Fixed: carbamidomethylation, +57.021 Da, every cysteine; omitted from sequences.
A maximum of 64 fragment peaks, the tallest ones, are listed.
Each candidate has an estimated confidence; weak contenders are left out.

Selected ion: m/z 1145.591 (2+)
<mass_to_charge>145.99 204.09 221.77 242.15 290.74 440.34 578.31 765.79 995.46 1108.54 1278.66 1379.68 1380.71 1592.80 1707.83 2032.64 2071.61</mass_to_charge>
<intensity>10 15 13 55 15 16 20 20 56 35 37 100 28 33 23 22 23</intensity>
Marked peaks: b2+ at 242.15, y5+ at 578.31, y9+ at 995.46, y10+ at 1108.54, y12+ at 1278.66, y13+ at 1379.68, y15+ at 1592.80, y16+ at 1707.83
Candidate: LQVELDNVTGLLSQSDSK[Acetyl]SSK (confidence 35%)
Observed mass: 2289.167 Da

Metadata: The origin of the sample is Homo sapiens. Proteins were subjected to digestion with trypsin. The instrument was Q Exactive.